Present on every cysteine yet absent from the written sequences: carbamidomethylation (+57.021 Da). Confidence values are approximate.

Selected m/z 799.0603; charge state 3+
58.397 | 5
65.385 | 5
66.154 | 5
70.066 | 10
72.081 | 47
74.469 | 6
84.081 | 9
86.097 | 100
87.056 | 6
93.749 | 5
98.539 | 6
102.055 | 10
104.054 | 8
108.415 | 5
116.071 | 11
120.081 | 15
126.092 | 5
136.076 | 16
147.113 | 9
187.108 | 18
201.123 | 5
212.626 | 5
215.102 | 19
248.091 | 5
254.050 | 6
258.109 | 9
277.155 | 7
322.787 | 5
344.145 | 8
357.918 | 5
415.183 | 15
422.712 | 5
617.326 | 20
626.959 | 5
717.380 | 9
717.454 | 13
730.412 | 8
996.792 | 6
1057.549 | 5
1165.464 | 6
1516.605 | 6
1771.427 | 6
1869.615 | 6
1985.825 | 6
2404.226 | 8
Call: DVEAM[+15.9949]GDFLLEQLTSLGVNAEK - 0.90
PTMs: oxidation on M5
Chemical formula: C103H167N25O38S
Explained intensity: 61%
Cleavages seen: 6 of 21
Species: Cryptococcus neoformans
Precursor neutral mass: 2394.159 Da
Fragment annotation:
147.113  y1 +K
617.326  y6
730.412  y7 +L
215.102  b2 +DV
344.145  b3 +E
415.183  b4 +A
187.108  a2
201.123  internal SL
258.109  internal EQ
72.081  imm V
84.081  imm K-17
86.097  imm L/I
87.056  imm N
102.055  imm E
104.054  imm M
120.081  imm F

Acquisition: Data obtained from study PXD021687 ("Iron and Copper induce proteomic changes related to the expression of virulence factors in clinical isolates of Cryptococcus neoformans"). Sample: Cryptococcus neoformans VNI. Sample details: strain: clinical isolate 2807 (VNI); material: cytoplasmic protein extract of yeast cells; medium: minimal medium. The enzyme used for digestion was trypsin. Mass spectrometer used: Q Exactive HF.